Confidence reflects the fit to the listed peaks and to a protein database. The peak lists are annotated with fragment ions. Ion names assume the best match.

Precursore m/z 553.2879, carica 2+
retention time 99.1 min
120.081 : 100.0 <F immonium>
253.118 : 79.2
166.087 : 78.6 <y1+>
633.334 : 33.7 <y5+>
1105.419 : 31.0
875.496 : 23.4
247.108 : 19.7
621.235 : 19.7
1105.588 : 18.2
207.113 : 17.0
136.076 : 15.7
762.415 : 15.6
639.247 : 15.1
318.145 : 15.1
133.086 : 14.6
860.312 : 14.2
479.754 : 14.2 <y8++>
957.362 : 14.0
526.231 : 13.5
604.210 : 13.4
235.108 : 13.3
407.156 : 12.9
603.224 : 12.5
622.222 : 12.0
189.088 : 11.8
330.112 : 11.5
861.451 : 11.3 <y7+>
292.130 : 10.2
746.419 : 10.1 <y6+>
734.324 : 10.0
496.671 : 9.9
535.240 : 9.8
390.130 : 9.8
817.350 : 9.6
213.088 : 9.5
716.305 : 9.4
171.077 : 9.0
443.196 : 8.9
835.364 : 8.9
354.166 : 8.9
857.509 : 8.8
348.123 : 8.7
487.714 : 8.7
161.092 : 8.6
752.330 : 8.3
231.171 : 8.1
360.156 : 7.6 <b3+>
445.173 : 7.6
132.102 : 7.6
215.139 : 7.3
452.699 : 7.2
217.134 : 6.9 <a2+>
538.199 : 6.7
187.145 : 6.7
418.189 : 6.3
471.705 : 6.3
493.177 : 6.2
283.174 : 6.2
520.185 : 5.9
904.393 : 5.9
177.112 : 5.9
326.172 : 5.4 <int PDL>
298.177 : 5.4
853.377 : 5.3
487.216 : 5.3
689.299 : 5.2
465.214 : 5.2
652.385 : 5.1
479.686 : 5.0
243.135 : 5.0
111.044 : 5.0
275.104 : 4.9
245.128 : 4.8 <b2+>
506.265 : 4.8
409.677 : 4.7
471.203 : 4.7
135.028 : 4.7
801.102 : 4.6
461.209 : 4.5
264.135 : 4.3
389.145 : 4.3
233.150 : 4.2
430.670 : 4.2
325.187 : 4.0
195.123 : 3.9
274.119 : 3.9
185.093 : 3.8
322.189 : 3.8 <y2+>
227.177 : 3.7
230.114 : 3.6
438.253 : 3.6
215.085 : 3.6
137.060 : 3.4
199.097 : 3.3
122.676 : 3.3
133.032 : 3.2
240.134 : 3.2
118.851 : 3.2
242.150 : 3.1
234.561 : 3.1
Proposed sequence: FPDLPVDRF
Match confidence: 99%
Molecular formula: C53H76N12O14; Calculated monoisotopic mass: 1104.5604 Da; Precursor error: +0.8 ppm; Bond coverage: 6 of 8; Stretches of unproven order: P5-D7
Probable second peptide in the scan: QYDMTLTSF (2+, m/z 553.25): y2+ 253.118, b2+ 292.130, y3+ 354.166, b3+ 407.156, b4+ 538.199, b5+ 639.247, b6+ 752.330, b7+ 853.377

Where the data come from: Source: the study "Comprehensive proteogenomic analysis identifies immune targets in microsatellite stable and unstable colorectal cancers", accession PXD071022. The analysed material came from Homo sapiens. Experimental condition: material: primary tumor tissue (rectum); clinical group: rectum adenocarcinoma; extract: HLA class I peptides (W6/32 immunoprecipitation). Note that the peptides were measured with no protease digestion. The mass spectrometer was Orbitrap Ascend.